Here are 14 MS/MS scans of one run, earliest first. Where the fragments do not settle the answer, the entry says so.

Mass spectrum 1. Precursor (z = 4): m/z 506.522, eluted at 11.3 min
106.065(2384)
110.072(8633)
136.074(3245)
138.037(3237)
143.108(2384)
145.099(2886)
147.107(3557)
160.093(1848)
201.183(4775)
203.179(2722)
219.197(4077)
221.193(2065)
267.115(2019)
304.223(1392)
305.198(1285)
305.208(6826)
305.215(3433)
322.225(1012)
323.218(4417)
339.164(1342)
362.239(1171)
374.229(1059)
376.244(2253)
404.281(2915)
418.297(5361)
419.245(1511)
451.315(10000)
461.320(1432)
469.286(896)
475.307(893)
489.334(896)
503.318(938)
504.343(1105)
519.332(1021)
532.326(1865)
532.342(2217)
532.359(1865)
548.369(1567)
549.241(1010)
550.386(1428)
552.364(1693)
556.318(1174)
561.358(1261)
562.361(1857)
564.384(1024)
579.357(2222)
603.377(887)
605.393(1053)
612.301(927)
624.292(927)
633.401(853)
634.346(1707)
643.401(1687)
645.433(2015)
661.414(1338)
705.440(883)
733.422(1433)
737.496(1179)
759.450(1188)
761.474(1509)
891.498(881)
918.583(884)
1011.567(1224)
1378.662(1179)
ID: [iTRAQ8plex]-LNINMHEQC[Carbamidomethyl]QK[iTRAQ8plex]
How sure: very weak, 30%
Measured neutral mass: 2022.059 Da
Interpreted peaks:
110.07  immonium H
305.22  cleaved tag
418.30  b1
451.32  y1
504.34  a2
532.34  b2
562.36  y2-17
624.29  y7-17^2
645.43  b3
1378.66  y8

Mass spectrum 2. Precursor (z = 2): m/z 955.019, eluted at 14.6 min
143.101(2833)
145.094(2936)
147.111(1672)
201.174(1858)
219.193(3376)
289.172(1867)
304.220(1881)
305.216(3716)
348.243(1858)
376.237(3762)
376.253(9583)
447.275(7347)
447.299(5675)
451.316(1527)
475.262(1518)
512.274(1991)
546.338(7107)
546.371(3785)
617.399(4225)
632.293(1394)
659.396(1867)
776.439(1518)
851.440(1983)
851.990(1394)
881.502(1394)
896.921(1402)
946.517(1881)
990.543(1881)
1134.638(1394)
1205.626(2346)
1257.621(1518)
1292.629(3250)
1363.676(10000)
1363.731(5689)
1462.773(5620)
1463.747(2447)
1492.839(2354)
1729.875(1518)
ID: [iTRAQ8plex]-AAVASAGSTTEALSVNR
How sure: strong, 90%
Elemental formula: C72[13C]7H137N24[15N]O29; Theoretical neutral mass: 1908.0219 Da; Explained intensity: 46%; Protein match: GTPase Der (Ahy_B02g057810, A0A445AD79); Organism: Arachis hypogaea; Measured neutral mass: 1908.023 Da
Interpreted peaks:
305.22  cleaved tag
376.25  b1
447.30  b2
475.26  y4
546.37  b3
617.40  b4
659.40  y6
946.52  parent-17^2
990.54  y9
1205.63  y12
1292.63  y13
1363.68  y14
1462.77  y15

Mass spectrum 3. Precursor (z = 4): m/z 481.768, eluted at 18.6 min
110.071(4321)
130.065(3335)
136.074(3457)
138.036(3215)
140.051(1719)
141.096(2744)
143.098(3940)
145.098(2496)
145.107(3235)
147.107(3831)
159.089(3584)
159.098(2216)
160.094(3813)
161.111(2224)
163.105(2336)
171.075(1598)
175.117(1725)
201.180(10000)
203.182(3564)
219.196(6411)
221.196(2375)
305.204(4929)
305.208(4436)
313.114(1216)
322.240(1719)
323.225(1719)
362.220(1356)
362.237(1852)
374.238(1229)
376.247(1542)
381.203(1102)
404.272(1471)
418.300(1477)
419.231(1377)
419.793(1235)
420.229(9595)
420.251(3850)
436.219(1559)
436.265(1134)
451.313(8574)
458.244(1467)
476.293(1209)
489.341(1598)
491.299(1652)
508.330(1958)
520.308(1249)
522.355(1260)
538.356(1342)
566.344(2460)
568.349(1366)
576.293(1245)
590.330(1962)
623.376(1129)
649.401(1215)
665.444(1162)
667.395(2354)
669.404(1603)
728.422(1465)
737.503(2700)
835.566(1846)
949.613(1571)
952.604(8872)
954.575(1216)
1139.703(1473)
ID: unidentified
Measured neutral mass: 1923.043 Da

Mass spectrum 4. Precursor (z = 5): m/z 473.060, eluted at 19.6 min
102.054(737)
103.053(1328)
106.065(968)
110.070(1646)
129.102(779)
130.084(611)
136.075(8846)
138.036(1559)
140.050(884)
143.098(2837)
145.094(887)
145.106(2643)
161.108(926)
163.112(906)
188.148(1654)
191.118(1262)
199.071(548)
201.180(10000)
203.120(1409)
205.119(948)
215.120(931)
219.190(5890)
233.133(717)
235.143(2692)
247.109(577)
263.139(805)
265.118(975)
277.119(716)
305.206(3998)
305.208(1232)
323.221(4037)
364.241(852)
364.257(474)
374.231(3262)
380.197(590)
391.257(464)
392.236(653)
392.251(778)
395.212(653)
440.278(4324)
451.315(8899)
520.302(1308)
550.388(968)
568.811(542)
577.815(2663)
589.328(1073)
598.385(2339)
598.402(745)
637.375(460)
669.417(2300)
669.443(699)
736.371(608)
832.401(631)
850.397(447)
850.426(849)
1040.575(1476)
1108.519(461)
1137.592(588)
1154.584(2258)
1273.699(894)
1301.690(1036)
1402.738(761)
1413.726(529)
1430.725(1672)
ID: no peptide assigned
Measured neutral mass: 2360.264 Da

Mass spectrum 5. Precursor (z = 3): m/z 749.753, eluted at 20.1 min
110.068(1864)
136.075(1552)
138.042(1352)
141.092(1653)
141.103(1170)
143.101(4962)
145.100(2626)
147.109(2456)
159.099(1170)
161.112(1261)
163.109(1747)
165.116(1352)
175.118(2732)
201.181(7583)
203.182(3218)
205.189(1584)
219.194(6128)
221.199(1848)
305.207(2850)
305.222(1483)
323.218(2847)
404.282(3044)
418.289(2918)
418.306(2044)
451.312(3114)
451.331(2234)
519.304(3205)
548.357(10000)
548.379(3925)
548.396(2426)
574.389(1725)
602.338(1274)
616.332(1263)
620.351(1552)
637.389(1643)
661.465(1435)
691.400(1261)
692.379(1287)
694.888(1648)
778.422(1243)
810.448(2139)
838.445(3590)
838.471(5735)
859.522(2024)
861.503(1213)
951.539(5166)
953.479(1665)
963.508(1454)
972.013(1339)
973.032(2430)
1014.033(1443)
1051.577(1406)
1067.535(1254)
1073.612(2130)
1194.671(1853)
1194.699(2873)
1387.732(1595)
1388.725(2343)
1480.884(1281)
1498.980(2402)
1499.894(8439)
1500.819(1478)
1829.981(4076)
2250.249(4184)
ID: no confident match
Measured neutral mass: 2246.237 Da

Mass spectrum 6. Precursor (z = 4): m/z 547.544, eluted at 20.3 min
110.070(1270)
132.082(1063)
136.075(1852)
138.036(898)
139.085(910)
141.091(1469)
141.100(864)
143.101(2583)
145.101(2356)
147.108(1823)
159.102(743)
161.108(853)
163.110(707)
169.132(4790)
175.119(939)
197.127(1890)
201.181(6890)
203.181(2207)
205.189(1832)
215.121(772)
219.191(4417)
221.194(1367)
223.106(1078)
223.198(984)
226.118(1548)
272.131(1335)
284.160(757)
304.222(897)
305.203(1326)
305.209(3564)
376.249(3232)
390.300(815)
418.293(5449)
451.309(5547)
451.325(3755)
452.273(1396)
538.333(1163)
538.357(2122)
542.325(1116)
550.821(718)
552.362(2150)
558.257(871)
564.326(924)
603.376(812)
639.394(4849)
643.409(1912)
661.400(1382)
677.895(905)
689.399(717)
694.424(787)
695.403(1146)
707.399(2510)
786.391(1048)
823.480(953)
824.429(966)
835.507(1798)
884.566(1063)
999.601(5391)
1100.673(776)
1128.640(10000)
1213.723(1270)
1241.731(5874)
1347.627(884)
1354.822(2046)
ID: unknown
Measured neutral mass: 2186.147 Da

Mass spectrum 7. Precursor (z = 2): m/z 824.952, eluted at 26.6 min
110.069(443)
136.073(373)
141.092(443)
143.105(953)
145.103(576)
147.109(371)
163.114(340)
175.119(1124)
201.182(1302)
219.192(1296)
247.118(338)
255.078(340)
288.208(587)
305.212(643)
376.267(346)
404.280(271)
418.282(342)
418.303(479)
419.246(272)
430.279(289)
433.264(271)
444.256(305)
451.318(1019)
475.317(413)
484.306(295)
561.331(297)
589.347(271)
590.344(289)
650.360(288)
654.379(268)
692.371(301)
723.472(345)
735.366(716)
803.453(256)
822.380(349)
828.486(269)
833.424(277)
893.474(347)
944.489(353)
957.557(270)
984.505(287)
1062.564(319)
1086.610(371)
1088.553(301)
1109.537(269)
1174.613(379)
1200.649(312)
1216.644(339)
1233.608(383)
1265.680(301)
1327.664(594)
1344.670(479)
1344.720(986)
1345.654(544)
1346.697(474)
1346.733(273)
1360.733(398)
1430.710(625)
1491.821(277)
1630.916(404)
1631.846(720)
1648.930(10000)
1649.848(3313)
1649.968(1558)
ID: [iTRAQ8plex]-QQMEGLALGLER
How sure: moderate, 65%
Measured neutral mass: 1647.889 Da
Interpreted peaks:
175.12  y1
305.21  cleaved tag
433.26  b1
561.33  b2
692.37  b3
828.49  y8
1062.56  b7
1216.64  y11

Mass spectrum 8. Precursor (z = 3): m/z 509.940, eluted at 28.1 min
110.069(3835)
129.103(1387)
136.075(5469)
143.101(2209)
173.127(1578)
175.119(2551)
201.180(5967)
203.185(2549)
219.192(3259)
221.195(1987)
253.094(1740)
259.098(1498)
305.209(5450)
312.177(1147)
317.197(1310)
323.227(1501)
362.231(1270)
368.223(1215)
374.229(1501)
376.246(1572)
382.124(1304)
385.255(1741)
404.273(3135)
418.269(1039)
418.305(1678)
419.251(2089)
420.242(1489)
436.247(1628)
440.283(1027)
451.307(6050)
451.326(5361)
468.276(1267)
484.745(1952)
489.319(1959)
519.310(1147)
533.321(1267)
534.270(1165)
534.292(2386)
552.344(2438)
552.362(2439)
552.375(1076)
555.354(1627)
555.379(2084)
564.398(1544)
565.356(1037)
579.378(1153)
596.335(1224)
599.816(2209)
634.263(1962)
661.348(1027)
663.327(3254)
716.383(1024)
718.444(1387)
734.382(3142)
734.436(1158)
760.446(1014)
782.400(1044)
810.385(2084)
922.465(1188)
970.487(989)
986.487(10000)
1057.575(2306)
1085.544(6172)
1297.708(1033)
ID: [iTRAQ8plex]-NDEFYGLPLR
How sure: moderate, 80%
Measured neutral mass: 1526.798 Da
Interpreted peaks:
136.08  immonium Y
175.12  y1
368.22  y3-17
385.26  y3
419.25  b1
534.29  b2
555.35  y5
663.33  b3
782.40  a4
810.39  b4

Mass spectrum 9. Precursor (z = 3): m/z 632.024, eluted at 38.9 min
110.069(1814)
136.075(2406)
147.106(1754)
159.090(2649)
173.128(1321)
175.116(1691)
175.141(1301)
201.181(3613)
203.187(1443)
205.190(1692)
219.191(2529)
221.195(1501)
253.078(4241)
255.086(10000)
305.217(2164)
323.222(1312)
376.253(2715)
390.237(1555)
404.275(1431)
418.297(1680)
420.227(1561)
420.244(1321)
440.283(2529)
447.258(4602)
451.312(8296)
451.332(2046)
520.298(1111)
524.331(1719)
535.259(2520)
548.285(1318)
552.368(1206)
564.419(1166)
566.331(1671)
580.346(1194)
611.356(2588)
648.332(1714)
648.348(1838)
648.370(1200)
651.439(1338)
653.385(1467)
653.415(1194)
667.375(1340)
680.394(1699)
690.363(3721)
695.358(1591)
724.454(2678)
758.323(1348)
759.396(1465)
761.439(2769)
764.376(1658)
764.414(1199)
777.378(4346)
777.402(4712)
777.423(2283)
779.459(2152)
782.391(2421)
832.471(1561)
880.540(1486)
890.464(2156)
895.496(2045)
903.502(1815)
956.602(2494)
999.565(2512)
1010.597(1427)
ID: [iTRAQ8plex]-DQFSLFQISHVLR
How sure: moderate, 75%
Measured neutral mass: 1893.050 Da
Interpreted peaks:
110.07  immonium H
175.12  y1
420.24  b1
520.30  a2
524.33  y4
548.29  b2
611.36  y5
667.38  a3
695.36  b3
724.45  y6
764.38  b4-18
782.39  b4
895.50  b5
999.57  y8

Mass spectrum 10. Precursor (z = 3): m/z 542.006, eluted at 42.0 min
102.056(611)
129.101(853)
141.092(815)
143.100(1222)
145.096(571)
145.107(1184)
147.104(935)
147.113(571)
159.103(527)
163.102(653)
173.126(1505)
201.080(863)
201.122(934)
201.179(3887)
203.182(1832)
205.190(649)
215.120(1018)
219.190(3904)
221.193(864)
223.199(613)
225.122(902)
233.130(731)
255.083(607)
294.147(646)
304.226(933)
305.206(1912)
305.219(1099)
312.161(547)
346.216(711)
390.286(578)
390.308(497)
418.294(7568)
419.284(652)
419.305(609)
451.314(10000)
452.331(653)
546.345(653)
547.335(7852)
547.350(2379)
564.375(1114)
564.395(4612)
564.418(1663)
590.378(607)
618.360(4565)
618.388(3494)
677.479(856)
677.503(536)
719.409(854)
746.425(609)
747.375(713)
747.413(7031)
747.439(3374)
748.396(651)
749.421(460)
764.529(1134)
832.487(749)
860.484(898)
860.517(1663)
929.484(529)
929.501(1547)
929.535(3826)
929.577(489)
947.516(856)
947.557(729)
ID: [iTRAQ8plex]-LEAELSLLK[iTRAQ8plex]
How sure: very strong, 98%
Elemental formula: C60[13C]14H130N16[15N]2O21; Theoretical neutral mass: 1623.0068 Da; Explained intensity: 48%; Measured neutral mass: 1622.996 Da
Interpreted peaks:
102.06  immonium E
173.13  internal LS-28
201.12  internal LS
418.29  b1
451.31  y1
547.34  b2
564.40  y2
590.38  a3
618.36  b3
677.48  y3
747.41  b4
860.48  b5
929.54  b6-18
947.52  b6

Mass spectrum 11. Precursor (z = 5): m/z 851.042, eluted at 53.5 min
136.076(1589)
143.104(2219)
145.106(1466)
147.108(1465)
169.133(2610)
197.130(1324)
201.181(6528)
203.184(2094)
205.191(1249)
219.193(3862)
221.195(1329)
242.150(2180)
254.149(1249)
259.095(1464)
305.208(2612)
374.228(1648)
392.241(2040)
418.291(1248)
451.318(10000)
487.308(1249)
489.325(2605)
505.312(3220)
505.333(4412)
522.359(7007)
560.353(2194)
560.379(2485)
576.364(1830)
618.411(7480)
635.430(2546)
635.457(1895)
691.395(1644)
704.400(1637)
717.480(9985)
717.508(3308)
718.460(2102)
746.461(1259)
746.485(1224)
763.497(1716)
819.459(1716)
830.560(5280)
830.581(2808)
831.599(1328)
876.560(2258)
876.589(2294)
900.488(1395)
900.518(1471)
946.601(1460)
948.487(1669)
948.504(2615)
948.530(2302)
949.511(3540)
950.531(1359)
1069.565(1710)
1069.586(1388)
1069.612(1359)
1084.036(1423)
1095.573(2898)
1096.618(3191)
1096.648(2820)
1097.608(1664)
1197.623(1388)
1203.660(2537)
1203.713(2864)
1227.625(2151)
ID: [iTRAQ8plex]-LSALSQAGVIYVMTHDSIGLGEDGPTHQPIEHLASFR
How sure: weak, 50%
Measured neutral mass: 4250.174 Da
Interpreted peaks:
136.08  immonium Y
418.29  b1
505.33  b2
576.36  b3
1069.59  y9
1197.62  y10

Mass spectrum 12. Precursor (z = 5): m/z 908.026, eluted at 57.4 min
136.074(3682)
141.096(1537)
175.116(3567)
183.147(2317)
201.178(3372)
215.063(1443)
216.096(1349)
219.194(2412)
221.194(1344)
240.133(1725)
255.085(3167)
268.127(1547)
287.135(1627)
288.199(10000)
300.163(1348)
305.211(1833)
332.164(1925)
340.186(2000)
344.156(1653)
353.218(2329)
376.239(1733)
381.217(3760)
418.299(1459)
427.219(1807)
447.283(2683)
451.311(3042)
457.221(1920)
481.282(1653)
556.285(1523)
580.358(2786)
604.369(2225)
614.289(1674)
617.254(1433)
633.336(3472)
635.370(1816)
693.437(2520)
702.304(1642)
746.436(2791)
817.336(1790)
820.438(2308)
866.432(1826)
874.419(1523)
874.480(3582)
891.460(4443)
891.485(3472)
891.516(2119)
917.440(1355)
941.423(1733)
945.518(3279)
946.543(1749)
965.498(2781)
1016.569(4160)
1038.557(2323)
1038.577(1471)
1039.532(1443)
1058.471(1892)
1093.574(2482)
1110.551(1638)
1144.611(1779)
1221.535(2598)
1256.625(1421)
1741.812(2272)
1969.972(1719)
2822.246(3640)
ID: [iTRAQ8plex]-AATSGQAFPQC[Carbamidomethyl]VFDHWDM[Oxidation]M[Oxidation]SSDPLESGSQASQLVMDIR
How sure: strong, 85%
Elemental formula: C185[13C]7H295N52[15N]O66S4; Theoretical neutral mass: 4535.0445 Da; Explained intensity: 30%; Measured neutral mass: 4535.094 Da
Interpreted peaks:
175.12  y1
287.14  internal SQA
288.20  y2
305.21  cleaved tag
340.19  internal PLE
344.16  internal SGQA
427.22  internal PLES
447.28  b2
633.34  y5
635.37  b4
746.44  y6
820.44  b6
874.48  y7
891.49  b7
1038.56  b8

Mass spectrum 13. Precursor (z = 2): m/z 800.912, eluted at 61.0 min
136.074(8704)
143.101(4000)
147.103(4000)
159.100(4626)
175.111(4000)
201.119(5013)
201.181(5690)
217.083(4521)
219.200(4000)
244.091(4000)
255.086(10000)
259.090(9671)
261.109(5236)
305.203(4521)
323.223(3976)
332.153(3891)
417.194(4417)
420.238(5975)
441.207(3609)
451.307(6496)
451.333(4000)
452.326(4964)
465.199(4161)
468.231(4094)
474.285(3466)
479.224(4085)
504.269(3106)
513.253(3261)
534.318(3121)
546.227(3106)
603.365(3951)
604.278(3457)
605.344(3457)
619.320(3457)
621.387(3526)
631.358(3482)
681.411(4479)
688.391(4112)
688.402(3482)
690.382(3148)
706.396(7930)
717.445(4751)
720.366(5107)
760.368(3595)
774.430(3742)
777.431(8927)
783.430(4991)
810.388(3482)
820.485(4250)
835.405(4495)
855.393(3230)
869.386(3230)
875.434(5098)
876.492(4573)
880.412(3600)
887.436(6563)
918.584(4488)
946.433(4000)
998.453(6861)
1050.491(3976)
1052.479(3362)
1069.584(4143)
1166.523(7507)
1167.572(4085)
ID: none found
Measured neutral mass: 1599.809 Da

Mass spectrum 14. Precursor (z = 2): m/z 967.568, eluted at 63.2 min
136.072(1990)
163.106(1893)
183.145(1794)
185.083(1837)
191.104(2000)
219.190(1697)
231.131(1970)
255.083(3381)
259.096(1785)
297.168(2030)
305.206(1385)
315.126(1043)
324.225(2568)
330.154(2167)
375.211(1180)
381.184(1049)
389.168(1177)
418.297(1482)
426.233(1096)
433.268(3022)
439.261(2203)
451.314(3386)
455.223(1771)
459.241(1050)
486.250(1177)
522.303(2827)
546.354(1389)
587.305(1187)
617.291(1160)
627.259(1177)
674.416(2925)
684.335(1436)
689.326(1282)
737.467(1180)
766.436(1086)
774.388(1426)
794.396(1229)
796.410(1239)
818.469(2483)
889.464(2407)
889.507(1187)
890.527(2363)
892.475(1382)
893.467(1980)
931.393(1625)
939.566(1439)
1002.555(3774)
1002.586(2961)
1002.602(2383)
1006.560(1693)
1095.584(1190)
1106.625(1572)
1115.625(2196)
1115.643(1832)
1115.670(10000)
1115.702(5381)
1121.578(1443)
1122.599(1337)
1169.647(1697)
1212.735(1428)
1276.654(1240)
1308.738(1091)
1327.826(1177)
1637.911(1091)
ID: no confident match
Measured neutral mass: 1933.121 Da

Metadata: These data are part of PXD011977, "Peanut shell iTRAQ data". Origin (species): Arachis hypogaea. Proteomic identification and quantitation of peanut shells under different treatment conditions. Samples were iTRAQ-labelled, pooled into two multiplexed sets, and each set was separated into high-pH reversed-phase fractions analysed by LC-MS/MS. Proteins were proteolysed with trypsin. For these measurements the instrument was TripleTOF 5600.